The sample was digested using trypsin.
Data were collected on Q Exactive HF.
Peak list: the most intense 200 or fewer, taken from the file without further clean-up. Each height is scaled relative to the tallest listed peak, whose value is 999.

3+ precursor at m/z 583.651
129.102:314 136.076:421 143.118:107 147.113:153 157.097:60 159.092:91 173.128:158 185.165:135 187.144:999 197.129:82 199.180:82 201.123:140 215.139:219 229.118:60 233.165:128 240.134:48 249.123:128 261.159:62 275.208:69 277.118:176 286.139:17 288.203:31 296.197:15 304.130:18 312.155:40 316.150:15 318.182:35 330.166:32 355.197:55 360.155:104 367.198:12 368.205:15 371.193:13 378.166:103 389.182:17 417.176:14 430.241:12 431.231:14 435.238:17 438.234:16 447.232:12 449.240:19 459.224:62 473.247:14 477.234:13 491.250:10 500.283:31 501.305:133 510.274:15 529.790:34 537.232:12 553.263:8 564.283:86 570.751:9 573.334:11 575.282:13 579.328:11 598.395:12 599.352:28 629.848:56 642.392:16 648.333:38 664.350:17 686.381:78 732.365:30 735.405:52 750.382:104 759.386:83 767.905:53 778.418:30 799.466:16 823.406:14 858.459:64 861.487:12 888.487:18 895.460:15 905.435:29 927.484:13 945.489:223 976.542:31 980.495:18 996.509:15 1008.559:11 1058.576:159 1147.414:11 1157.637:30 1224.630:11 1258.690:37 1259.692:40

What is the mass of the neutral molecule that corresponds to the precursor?
The expression (m/z − 1.00728) × 3 evaluates to 1747.931 Da.

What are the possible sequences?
{"TIFETVISVEEPEKK": 0.99}

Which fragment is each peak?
{"187.144": "a2", "129.102": "y1-H2O", "945.489": "y8", "215.139": "b2", "277.118": "internal FE", "1058.576": "y9", "173.128": "internal TV-CO", "147.113": "y1", "201.123": "internal TV", "501.305": "y4", "233.165": "internal IF-CO", "249.123": "internal FE-CO", "360.155": "internal FET-H2O", "378.166": "internal FET", "759.386": "y6", "197.129": "b2-H2O", "275.208": "y2", "858.459": "y7", "261.159": "internal IF", "229.118": "internal VE", "629.848": "y11 2+", "355.197": "internal PEK", "767.905": "y13 2+", "312.155": "internal ETV-H2O", "1259.692": "y11 iso1", "1258.690": "y11", "529.790": "y9 2+", "330.166": "internal ETV", "1157.637": "y10", "316.150": "internal SVE", "473.247": "y8 2+", "477.234": "internal FETV", "371.193": "y6-H2O 2+", "927.484": "y8-H2O", "579.328": "y10 2+", "491.250": "b4"}

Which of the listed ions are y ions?
y1, y2, y4, y6, y7, y8, y9, y10, y11 and y13.

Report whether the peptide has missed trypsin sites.
No cut occurred after K14, so the count is 1.